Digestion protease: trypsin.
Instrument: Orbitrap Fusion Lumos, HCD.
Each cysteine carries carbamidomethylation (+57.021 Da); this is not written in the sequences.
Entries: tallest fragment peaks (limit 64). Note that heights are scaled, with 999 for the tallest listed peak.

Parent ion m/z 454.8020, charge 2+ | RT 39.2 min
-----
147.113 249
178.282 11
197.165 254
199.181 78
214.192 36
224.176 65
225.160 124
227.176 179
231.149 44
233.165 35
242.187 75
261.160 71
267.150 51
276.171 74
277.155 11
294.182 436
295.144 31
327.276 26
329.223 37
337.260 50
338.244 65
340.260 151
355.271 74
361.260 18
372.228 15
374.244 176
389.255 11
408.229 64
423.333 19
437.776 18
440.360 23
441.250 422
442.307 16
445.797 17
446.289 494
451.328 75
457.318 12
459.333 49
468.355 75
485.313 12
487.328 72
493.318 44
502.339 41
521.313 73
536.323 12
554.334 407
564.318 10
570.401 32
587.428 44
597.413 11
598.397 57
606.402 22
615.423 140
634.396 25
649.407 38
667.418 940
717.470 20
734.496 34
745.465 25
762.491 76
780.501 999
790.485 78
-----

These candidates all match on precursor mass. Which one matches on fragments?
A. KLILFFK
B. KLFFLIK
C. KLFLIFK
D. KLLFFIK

A: KLILFFK. b and y ions matched to peaks: 11 for A, 8 for B, 9 for C and 9 for D.

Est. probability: 0.99
Annotation:
- y1, 147.113
- internal LI-CO, 199.181
- a2, 214.192
- b2-H2O, 224.176
- b2-NH3, 225.160
- internal LI, 227.176
- internal LF-CO, 233.165
- b2, 242.187
- internal LF, 261.160
- internal FF-CO, 267.150
- y2-H2O, 276.171
- y2-NH3, 277.155
- y2, 294.182
- internal FF, 295.144
- a3, 327.276
- b3-H2O, 337.260
- b3-NH3, 338.244
- internal LIL, 340.260
- b3, 355.271
- internal ILF, 374.244
- internal LFF, 408.229
- a4, 440.360
- y3, 441.250
- prec-H2O++, 445.797
- prec-NH3++, 446.289
- b4-NH3, 451.328
- b4, 468.355
- internal LILF, 487.328
- internal ILFF, 521.313
- y4-H2O, 536.323
- y4, 554.334
- a5, 587.428
- b5-H2O, 597.413
- b5-NH3, 598.397
- b5, 615.423
- y5, 667.418
- a6, 734.496
- b6-NH3, 745.465
- b6, 762.491
- y6, 780.501